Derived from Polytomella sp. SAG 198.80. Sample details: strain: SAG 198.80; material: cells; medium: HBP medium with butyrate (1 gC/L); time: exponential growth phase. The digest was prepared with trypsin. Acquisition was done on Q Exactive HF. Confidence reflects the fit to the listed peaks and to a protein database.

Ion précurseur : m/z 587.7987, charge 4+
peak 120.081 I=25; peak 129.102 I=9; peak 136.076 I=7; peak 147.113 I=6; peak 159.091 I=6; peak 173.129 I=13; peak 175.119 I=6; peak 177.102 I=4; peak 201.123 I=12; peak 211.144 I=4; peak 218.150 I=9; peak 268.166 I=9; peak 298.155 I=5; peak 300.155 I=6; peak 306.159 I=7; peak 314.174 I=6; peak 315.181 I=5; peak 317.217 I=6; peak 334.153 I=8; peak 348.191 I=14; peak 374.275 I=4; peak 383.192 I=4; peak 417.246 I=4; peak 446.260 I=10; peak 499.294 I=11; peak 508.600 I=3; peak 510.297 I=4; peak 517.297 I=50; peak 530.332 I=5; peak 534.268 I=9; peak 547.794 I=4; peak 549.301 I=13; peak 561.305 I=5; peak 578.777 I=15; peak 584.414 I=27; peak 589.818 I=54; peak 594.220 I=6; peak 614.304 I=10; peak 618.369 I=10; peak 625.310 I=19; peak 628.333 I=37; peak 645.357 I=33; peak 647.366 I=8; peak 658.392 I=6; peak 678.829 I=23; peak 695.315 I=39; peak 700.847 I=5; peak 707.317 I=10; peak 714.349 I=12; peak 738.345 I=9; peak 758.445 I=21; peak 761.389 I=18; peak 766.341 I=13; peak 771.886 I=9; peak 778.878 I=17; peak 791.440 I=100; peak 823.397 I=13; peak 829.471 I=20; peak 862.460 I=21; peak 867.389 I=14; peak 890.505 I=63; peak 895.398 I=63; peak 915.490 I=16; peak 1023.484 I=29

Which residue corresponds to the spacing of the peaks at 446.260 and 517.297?
Measured gap 71.037 versus residue mass 71.037: a match to alanine (A).

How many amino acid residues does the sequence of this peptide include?
20 residues long.

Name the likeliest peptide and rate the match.
SIFWKPPHTFDAEFQAEVAK, probability 0.99

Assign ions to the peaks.
Imm-F: 120.081
y1-H2O+: 129.102
y1+: 147.113
Imm-W: 159.091
a2+: 173.129
b2+: 201.123
y2+: 218.150
int. AEV: 300.155
y6-H2O++: 314.174
y3+: 317.217
b3+: 348.191
y4+: 446.260
y5-H2O+: 499.294
y5+: 517.297
b4+: 534.268
b9++: 547.794
y6-NH3+: 628.333
y6+: 645.357
b11++: 678.829
int. PPHTFD: 695.315
b12++: 714.349
y13-NH3++: 738.345
b13++: 778.878

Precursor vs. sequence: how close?
The calculated m/z comes out at 587.7982, for an error of +0.8 ppm.